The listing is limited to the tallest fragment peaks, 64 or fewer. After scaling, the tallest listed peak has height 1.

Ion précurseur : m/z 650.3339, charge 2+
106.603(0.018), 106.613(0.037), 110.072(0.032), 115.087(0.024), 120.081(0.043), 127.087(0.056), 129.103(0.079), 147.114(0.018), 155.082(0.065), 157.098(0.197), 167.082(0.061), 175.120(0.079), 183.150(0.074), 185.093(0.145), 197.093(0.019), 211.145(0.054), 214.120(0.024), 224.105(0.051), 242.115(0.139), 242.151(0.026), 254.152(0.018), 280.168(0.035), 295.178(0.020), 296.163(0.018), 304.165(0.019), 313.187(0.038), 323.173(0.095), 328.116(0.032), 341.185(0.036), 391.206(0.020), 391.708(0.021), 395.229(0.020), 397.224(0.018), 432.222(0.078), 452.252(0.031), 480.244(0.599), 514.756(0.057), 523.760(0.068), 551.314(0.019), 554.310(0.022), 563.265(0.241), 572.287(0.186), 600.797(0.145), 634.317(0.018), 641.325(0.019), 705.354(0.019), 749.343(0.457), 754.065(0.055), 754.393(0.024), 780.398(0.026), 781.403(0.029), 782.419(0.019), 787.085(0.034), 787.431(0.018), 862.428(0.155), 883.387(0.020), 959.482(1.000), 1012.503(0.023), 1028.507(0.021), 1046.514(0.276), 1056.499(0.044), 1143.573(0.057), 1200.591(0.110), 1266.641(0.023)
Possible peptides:
  VGPSPLWMQER	0.99
Elemental formula: C58H90N16O16S | Theoretical neutral mass: 1298.6441 Da | Precursor mass error: +7.0 ppm | Cleavages seen: 10 of 10 | Source protein: Phenylalanine--tRNA ligase beta subunit (pheT, A0A1M6F6K9) | Protein positions: 235-245 | Measured neutral mass: 1298.653 Da
What each peak is:
- 959.482: y7
- 480.244: y7^2
- 749.343: y5
- 1046.514: y8
- 563.265: y4
- 157.098: b2
- 572.287: y9^2
- 862.428: y6
- 600.797: y10^2
- 185.093: int. PS
- 242.115: int. GPS
- 1200.591: y10
- 323.173: b4-H2O
- 175.120: y1
- 129.103: a2
- 432.222: y3
- 183.150: int. PL-CO
- 523.760: y8^2
- 155.082: int. GP
- 167.082: int. PS-H2O
- 514.756: y8-H2O^2
- 1143.573: y9
- 127.087: int. GP-CO
- 211.145: int. PL
- 224.105: int. GPS-H2O
- 313.187: a4
- 341.185: b4
- 1028.507: y8-H2O
- 395.229: int. PSPL
- 304.165: y2
- 641.325: prec-H2O^2
- 397.224: int. PLW
- 254.152: b3

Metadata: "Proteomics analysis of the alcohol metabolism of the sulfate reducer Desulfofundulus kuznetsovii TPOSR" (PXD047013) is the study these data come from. In terms of species, the sample is from Desulfofundulus sp. TPOSR. Sample conditions: strain: TPOSR (DSM 110707); genome: GCF_011393055.1; material: cells; treatment: lactate (20 mM) as electron donor; time: mid-exponential phase. Cleavage enzyme: trypsin. The instrument in this experiment was Orbitrap Exploris 480; ions were fragmented by HCD.